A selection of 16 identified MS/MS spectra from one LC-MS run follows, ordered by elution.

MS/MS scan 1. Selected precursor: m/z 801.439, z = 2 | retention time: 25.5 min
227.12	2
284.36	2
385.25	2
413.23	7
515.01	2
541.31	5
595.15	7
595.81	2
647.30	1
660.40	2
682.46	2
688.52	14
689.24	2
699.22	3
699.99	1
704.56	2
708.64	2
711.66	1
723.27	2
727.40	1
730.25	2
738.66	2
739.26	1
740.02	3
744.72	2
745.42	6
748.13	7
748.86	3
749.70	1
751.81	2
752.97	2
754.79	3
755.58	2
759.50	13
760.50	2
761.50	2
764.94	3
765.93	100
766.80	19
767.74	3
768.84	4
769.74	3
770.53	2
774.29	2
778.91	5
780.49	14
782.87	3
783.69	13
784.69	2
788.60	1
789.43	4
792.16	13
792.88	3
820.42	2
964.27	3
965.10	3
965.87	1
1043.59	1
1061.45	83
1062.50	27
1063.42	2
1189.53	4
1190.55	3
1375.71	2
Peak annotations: 820.42 y7, 1061.45 y10 +PGS, 1189.53 y11 +K, 1375.71 y13 +GE, 688.52 y13²⁺, 413.23 b4, 385.25 a4, 792.16 p-H2O²⁺, 1062.50 y10 isotope, 1190.55 y11 isotope
Shortlist:
#1 ILGEKPGSTC(cam)TGLIR - 99%
Intensity explained: 36%

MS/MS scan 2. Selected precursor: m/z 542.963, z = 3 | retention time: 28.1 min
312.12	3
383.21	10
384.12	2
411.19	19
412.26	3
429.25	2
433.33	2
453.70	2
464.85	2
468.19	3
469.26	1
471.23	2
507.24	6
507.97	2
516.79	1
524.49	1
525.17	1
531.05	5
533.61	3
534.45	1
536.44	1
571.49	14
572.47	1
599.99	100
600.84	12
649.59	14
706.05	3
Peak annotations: 464.85 y8²⁺, 571.49 y10²⁺ +GR, 599.99 y11²⁺ +G, 649.59 y12²⁺ +V, 471.23 y13³⁺ +L, 312.12 b3-H2O, 411.19 b4-H2O, 468.19 b5-H2O, 412.26 b4-H2O isotope, 469.26 b5-H2O isotope
Shortlist:
#1 ESLVGGRPLEELEAK - 90%
Intensity explained: 75%

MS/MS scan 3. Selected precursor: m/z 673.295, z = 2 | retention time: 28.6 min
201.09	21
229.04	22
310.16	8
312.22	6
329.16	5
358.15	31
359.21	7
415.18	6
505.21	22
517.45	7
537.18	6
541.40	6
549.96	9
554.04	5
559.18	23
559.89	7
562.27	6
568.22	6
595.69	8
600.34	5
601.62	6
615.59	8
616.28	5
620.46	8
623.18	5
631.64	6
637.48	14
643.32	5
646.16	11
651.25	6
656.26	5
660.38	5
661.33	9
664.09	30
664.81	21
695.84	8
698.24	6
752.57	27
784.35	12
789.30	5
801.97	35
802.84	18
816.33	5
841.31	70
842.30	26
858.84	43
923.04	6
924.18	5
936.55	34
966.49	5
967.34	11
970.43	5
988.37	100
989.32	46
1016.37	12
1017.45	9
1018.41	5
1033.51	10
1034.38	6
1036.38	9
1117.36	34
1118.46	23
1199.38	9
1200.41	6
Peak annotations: 310.16 y2 +YK, 568.22 y4 +EE, 784.35 y6 +DT, 841.31 y7 +G, 988.37 y8 +F, 1117.36 y9 +E, 559.18 y9²⁺, 229.04 b2 +DL, 358.15 b3 +E, 505.21 b4 +F, 562.27 b5 +G, 1036.38 b9, 1199.38 b10 +Y, 651.25 y5-H2O, 970.43 y8-H2O, 201.09 a2, 664.09 p-H2O²⁺, 359.21 b3 isotope, 842.30 y7 isotope, 989.32 y8 isotope, 1118.46 y9 isotope, 1200.41 b10 isotope
Shortlist:
#1 DLEFGDTEEYK - 99%
Intensity explained: 55%
Protein match: Transcription elongation factor GreA (greA, A0AAC9QTA2)
Location: 100-110

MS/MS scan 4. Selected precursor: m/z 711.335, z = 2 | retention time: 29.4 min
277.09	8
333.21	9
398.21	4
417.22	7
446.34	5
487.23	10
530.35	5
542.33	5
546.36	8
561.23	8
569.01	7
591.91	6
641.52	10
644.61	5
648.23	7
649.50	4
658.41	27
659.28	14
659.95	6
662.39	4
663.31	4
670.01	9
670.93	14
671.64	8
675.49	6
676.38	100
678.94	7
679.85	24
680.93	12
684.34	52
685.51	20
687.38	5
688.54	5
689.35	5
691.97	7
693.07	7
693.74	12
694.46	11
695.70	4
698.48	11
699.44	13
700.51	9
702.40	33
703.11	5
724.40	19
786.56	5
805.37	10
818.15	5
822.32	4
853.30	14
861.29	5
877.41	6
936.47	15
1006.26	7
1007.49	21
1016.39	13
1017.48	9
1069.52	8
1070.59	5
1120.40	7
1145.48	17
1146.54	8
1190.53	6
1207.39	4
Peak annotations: 333.21 y3 +TGR, 446.34 y4 +I, 561.23 y5 +D, 724.40 y6 +Y, 853.30 y7 +E, 1016.39 y8 +Y, 1145.48 y9 +E, 277.09 b2 +LY, 698.48 b5 +EYE, 861.29 b6 +Y, 1190.53 b9 +DIT, 702.40 p-H2O²⁺, 1017.48 y8 isotope, 1146.54 y9 isotope
Shortlist:
#1 LYEYEYDITGR - 99%
Intensity explained: 23%
Protein match: Uncharacterized protein (B2M23_00660, A0AAC9QR19)
Location: 1759-1769

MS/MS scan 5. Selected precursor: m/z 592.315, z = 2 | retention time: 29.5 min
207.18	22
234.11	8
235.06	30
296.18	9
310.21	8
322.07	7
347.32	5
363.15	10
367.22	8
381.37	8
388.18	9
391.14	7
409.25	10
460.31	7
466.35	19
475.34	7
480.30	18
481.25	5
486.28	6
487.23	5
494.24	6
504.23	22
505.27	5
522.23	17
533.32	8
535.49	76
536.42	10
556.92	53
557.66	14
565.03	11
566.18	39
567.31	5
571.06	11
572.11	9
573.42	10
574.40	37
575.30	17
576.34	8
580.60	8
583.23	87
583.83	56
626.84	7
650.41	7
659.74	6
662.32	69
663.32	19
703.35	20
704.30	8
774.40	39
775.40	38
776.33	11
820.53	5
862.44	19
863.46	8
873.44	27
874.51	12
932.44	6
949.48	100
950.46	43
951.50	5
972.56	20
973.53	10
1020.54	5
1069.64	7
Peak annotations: 234.11 y2 +SK, 347.32 y3 +I, 460.31 y4 +L, 575.30 y5 +D, 662.32 y6 +S, 775.40 y7 +I, 388.18 y7²⁺, 862.44 y8 +S, 949.48 y9 +S, 475.34 y9²⁺, 1020.54 y10 +A, 235.06 b2 +YA, 322.07 b3 +S, 409.25 b4 +S, 522.23 b5 +I, 466.35 y9-H2O²⁺, 391.14 b4-H2O, 504.23 b5-H2O, 207.18 a2, 494.24 a5, 583.23 p-H2O²⁺, 505.27 b5-H2O isotope, 576.34 y5 isotope, 663.32 y6 isotope, 776.33 y7 isotope, 863.46 y8 isotope
Shortlist:
#1 YASSISDLISK - 99%
Intensity explained: 46%

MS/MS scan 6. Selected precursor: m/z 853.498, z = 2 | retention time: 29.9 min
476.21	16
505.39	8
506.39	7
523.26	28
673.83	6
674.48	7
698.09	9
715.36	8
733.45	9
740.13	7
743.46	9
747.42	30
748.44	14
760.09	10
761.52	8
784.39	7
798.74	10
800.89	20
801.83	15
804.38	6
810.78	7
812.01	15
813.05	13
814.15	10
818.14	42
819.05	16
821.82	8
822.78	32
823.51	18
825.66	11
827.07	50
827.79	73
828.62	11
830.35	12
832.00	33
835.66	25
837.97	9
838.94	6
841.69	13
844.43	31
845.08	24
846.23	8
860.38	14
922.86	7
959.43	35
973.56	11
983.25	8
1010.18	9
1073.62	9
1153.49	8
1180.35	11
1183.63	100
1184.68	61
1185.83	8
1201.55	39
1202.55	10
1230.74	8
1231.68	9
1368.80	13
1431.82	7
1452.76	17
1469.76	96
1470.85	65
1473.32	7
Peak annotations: 476.21 y4, 747.42 y7 +GTI, 860.38 y8 +I, 973.56 y9 +L, 1183.63 y11 +PI, 1368.80 y13 +GQ, 1469.76 y14 +T, 523.26 b5, 733.45 b7 +PI, 959.43 b9 +LI, 1230.74 b12 +GTI, 1452.76 y14-NH3, 715.36 b7-H2O, 844.43 p-H2O²⁺, 748.44 y7 isotope, 1184.68 y11 isotope, 1470.85 y14 isotope
Shortlist:
#1 HVTGQPILIGTISIEK - 90%
Intensity explained: 44%
Protein match: Protein translocase subunit SecA (secA, A0ABT5UN56)
Location: 441-456

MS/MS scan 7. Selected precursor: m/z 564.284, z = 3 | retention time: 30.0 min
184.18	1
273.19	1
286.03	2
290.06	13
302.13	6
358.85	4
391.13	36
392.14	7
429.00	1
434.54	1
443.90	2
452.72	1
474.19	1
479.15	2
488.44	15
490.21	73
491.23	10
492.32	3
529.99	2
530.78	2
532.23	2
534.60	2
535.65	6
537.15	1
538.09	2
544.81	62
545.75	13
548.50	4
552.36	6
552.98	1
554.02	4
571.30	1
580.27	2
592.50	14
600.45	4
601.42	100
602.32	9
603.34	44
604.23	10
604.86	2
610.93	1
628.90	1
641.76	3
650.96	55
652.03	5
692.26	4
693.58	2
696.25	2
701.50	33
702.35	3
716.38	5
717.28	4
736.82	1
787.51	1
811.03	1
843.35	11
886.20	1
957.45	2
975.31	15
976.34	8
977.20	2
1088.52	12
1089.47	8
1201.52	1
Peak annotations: 290.06 y2 +DR, 391.13 y3 +T, 490.21 y4 +V, 603.34 y5 +L, 302.13 y5²⁺, 716.38 y6 +I, 358.85 y6²⁺, 532.23 b5, 975.31 b10, 488.44 b10²⁺, 1088.52 b11 +I, 544.81 b11²⁺, 1201.52 b12 +L, 601.42 b12²⁺, 650.96 b13²⁺ +V, 701.50 b14²⁺ +T, 957.45 b10-H2O, 479.15 b10-H2O²⁺, 535.65 b11-H2O²⁺, 592.50 b12-H2O²⁺, 641.76 b13-H2O²⁺, 692.26 b14-H2O²⁺, 392.14 y3 isotope, 491.23 y4 isotope, 604.23 y5 isotope, 976.34 b10 isotope, 1089.47 b11 isotope
Shortlist:
#1 EALAM(ox)GADEAILVTDR - 90%
Intensity explained: 84%

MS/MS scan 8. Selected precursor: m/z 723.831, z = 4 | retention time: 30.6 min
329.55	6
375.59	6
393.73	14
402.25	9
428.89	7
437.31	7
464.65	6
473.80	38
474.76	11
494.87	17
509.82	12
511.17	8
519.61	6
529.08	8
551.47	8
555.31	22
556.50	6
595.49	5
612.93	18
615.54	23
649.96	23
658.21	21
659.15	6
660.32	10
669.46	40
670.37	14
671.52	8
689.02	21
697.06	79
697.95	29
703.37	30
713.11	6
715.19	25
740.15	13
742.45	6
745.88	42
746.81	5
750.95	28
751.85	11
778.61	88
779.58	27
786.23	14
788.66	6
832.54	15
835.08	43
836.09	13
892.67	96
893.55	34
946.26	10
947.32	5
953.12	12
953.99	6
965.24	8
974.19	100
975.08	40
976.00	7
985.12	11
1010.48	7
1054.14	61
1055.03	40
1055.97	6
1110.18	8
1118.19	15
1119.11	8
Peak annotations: 437.31 y7²⁺, 494.87 y8²⁺ +D, 615.54 y10²⁺ +QL, 697.06 y11²⁺ +Y, 778.61 y12²⁺ +Y, 835.08 y13²⁺ +L, 892.67 y14²⁺ +D, 595.49 y14³⁺, 974.19 y15²⁺ +Y, 649.96 y15³⁺, 1054.14 y16²⁺ +C(cam), 703.37 y16³⁺, 1118.19 y17²⁺ +Q, 745.88 y17³⁺, 529.08 b5, 658.21 b6 +E, 329.55 b6²⁺, 786.23 b7 +Q, 393.73 b7²⁺, 946.26 b8 +C(cam), 473.80 b8²⁺, 555.31 b9²⁺ +Y, 612.93 b10²⁺ +D, 669.46 b11²⁺ +L, 750.95 b12²⁺ +Y, 832.54 b13²⁺ +Y, 953.12 b15²⁺ +QL, 1010.48 b16²⁺ +D, 511.17 b5-H2O, 660.32 b11-H2O²⁺, 659.15 b6 isotope, 947.32 b8 isotope
Shortlist:
#1 HGC(cam)SSEQC(cam)YDLYYQLDQDKLTIR - 99%
Intensity explained: 68%

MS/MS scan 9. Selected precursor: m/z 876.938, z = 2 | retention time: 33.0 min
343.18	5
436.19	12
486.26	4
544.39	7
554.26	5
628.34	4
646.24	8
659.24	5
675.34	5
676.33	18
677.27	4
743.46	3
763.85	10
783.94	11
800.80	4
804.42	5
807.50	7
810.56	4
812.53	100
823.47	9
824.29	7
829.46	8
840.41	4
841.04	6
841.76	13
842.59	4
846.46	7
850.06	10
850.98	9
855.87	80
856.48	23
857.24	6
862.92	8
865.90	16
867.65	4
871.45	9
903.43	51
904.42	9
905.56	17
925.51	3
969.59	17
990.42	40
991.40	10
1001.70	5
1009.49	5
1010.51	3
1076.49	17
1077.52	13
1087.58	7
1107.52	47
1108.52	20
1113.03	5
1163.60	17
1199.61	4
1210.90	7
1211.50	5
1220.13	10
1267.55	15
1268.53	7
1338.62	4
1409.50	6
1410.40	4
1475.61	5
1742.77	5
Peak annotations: 554.26 y4, 1107.52 y10, 1267.55 y11 +C(cam), 1338.62 y12 +A, 783.94 y14²⁺ +VE, 486.26 b5, 646.24 b6 +C(cam), 743.46 b7 +P, 1199.61 b12, 1475.61 b14 +YI, 905.56 y8-H2O, 628.34 b6-H2O, 812.53 b8-H2O, 1108.52 y10 isotope, 1268.53 y11 isotope
Shortlist:
#1 SVVEAC(cam)PSGALQYIMK - 90%
Intensity explained: 32%
Protein match: (4Fe-4S)-binding protein (B2M23_06855, A0AAC9W2Q6)
Location: 62-77

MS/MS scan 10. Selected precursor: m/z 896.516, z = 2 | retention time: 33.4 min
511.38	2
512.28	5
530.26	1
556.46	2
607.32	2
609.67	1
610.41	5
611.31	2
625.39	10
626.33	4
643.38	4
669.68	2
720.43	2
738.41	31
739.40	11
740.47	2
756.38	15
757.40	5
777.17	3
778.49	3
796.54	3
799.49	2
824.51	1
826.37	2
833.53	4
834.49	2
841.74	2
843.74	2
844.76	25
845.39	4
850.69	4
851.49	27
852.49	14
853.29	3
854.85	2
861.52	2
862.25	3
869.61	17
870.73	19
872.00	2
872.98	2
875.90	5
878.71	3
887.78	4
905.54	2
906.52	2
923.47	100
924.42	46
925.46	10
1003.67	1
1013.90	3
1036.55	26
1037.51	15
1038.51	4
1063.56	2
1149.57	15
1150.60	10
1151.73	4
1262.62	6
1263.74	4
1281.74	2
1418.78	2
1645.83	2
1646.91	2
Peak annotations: 610.41 y5, 826.37 y7 +TD, 923.47 y8 +P, 1036.55 y9 +I, 1149.57 y10 +L, 1262.62 y11 +L, 796.54 y14²⁺ +TDL, 643.38 b6, 756.38 b7 +L, 869.61 b8 +I, 1281.74 b12, 1418.78 b13 +H, 1645.83 b15 +NI, 512.28 b5-H2O, 625.39 b6-H2O, 738.41 b7-H2O, 851.49 b8-H2O, 611.31 y5 isotope, 626.33 b6-H2O isotope, 739.40 b7-H2O isotope, 757.40 b7 isotope, 852.49 b8-H2O isotope, 924.42 y8 isotope, 1037.51 y9 isotope, 1150.60 y10 isotope, 1646.91 b15 isotope
Shortlist:
#1 TVTDLLLIPTDVHNIK - 99%
Intensity explained: 73%

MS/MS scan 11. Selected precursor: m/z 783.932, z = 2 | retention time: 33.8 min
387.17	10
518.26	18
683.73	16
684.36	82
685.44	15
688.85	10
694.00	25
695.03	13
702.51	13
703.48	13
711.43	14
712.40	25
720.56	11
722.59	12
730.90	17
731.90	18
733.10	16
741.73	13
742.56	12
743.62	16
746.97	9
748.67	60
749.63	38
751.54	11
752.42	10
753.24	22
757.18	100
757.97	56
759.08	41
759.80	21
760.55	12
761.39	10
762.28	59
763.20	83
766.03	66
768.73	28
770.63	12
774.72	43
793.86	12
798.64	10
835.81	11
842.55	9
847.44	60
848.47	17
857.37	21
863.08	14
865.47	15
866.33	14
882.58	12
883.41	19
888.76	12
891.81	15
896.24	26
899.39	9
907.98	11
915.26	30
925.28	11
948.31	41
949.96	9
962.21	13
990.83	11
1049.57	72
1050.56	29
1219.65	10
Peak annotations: 684.36 y6, 847.44 y7 +Y, 1049.57 y9 +TT, 1219.65 y11 +GI, 518.26 b5, 883.41 b8 +TTY, 387.17 b4-H2O, 774.72 p-H2O²⁺, 685.44 y6 isotope, 848.47 y7 isotope, 1050.56 y9 isotope
Shortlist:
#1 EAFGITTYPIVTVR - 90%
Intensity explained: 24%
Protein match: Orotate phosphoribosyltransferase (pyrE, A0AAC9QVD9)
Location: 174-187

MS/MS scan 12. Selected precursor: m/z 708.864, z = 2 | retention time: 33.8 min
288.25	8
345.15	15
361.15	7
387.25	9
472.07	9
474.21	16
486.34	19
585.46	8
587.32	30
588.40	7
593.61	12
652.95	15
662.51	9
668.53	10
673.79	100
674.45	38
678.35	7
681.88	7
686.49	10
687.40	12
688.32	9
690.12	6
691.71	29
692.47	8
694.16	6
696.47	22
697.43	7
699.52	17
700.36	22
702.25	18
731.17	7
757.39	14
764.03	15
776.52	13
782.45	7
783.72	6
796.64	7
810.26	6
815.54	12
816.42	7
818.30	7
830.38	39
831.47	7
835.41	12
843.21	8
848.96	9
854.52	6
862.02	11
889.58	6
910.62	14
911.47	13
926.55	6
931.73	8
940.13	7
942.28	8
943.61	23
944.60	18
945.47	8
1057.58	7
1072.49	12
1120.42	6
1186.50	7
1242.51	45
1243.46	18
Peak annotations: 288.25 y2 +IR, 345.15 y3 +G, 943.61 y8, 593.61 y10²⁺ +EI, 673.79 y11²⁺ +C(cam), 361.15 b3 +AC(cam)E, 1072.49 b9, 1242.51 b11 +GI, 474.21 b4 or y4, 587.32 b5 or y5, 830.38 y7 or b7, 1243.46 b11 isotope
Shortlist:
#1 AC(cam)EIINELEGIR - 99%
Intensity explained: 36%
Protein match: Anthranilate synthase component 1 (trpE, A0ABT5UJD0)
Location: 404-415

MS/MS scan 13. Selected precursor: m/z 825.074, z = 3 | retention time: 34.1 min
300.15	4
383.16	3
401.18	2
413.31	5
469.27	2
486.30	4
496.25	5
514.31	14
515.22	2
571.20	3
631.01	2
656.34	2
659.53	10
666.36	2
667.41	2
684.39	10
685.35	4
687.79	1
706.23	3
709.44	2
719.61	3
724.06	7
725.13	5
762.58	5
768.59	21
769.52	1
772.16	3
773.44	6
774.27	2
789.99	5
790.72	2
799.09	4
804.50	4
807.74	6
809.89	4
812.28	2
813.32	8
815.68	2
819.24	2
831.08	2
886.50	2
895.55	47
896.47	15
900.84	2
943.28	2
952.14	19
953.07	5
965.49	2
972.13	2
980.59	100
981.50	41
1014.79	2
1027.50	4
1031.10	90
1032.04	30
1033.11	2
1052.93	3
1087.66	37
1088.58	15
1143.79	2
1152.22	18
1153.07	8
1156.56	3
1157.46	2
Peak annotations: 659.53 y12²⁺, 724.06 y13²⁺ +E, 773.44 y14²⁺ +V, 831.08 y15²⁺ +D, 895.55 y16²⁺ +E, 952.14 y17²⁺ +I, 980.59 y18²⁺ +G, 1031.10 y19²⁺ +T, 1087.66 y20²⁺ +I, 1152.22 y21²⁺ +E, 768.59 y21³⁺, 300.15 b3 +GLE, 413.31 b4 +I, 514.31 b5 +T, 684.39 b7 +GI, 813.32 b8 +E, 1027.50 b10 +DV, 1156.56 b11 +E, 496.25 b5-H2O, 515.22 b5 isotope, 685.35 b7 isotope, 1157.46 b11 isotope
Shortlist:
#1 GLEITGIEDVEGC(cam)EVFHAGTALR - 99%
Intensity explained: 67%
Protein match: Phosphoribosylamine--glycine ligase (purD, A0AAC9W3Q1)
Location: 346-368

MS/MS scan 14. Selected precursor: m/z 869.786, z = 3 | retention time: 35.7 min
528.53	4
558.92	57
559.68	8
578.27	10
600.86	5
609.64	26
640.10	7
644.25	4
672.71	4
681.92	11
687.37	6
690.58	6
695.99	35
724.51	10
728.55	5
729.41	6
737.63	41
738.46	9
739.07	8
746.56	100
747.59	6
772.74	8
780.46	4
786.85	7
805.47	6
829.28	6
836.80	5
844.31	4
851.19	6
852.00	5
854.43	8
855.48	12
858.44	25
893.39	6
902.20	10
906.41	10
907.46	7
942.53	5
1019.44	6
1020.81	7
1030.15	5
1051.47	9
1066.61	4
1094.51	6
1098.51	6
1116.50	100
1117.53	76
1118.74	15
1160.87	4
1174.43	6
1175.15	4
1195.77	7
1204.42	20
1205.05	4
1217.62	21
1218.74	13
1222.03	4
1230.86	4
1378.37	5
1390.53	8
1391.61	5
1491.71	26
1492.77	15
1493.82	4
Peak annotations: 805.47 y7, 906.41 y8 +T, 1019.44 y9 +I, 1116.50 y10 +P, 558.92 y10²⁺, 1217.62 y11 +T, 609.64 y11²⁺, 780.46 y14²⁺ +DNL, 836.80 y15²⁺ +L, 1204.42 y21²⁺, 1390.53 b12, 695.99 b12²⁺, 1491.71 b13 +T, 746.56 b13²⁺, 902.20 b16²⁺ +PIT, 1174.43 b21²⁺, 1098.51 y10-H2O, 1051.47 b19-H2O²⁺, 907.46 y8 isotope, 1117.53 y10 isotope, 1218.74 y11 isotope, 1391.61 b12 isotope, 1492.77 b13 isotope
Shortlist:
#1 TVSDFKQELDNLTPITTDTDILK - 99%
Intensity explained: 64%

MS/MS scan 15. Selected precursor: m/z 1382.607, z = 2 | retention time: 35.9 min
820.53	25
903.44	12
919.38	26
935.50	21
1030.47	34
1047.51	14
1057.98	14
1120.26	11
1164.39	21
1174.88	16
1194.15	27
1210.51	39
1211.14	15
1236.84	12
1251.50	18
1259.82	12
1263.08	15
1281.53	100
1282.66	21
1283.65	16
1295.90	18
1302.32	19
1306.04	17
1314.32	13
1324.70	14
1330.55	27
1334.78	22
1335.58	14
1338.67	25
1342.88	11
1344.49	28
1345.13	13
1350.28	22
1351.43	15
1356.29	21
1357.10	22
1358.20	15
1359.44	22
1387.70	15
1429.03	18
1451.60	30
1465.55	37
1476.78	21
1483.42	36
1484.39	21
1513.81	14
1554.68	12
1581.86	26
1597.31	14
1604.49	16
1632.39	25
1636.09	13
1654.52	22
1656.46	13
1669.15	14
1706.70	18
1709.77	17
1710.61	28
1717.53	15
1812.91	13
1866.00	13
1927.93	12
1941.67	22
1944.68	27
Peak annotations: 919.38 y8, 1047.51 y9 +Q, 1210.51 y10 +Y, 1281.53 y11 +A, 1451.60 y13 +GI, 1709.77 y15 +EE, 1941.67 y17 +MT, 1483.42 b14, 1554.68 b15 +A, 1717.53 b16 +Y, 1944.68 b18 +QV, 1030.47 y9-NH3, 1465.55 b14-H2O, 1282.66 y11 isotope, 1484.39 b14 isotope
Shortlist:
#1 SDVDGYDAMTEEGIAYQVGNMEEIK - 90%
Intensity explained: 34%

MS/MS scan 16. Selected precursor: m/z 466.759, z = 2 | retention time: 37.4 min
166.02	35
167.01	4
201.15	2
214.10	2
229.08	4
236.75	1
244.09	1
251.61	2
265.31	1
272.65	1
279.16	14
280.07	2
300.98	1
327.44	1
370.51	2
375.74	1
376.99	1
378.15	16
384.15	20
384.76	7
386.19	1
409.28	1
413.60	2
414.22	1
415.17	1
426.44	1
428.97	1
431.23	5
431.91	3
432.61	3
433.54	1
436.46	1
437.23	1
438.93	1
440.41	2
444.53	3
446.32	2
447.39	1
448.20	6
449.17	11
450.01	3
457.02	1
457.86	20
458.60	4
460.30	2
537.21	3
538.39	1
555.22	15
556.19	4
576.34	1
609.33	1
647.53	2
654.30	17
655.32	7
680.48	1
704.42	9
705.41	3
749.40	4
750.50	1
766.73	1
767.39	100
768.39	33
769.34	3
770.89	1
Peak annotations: 166.02 y1 +F, 279.16 y2 +I, 378.15 y3 +V, 704.42 y6 +PTQ, 229.08 b2 +DL, 555.22 b5 +PTQ, 654.30 b6 +V, 767.39 b7 +I, 537.21 b5-H2O, 749.40 b7-H2O, 201.15 a2, 457.86 p-H2O²⁺, 556.19 b5 isotope, 655.32 b6 isotope, 705.41 y6 isotope, 750.50 b7-H2O isotope, 768.39 b7 isotope
Shortlist:
#1 DLPTQVIF - 99%
Intensity explained: 71%

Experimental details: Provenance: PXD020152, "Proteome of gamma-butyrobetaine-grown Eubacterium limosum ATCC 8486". The sample was sourced from Eubacterium limosum. Proteome of Eubacterium limosum grown on gamma-butyrobetaine to identify enzymes for its demethylation. Four biological replicate cultures were analyzed; comparison to lactate-grown cells comes from earlier datasets. Cells lysed (RIPA, urea/thiourea), TCA precipitated, reduced, alkylated, trypsin digested; online 2D LC (high-pH C18 in 8 fractions, then low-pH C18) on Orbitrap Fusion, data-dependent MS/MS. Sample details: strain: ATCC 8486; genome: CP019962.1; material: cells; treatment: gamma-butyrobetaine as growth substrate; dose: 50 mM; medium: defined anaerobic low salt medium. The proteins were cleaved with trypsin. Tandem mass spectra were obtained on Orbitrap Fusion. Fragment tolerance: 0.5 m/z.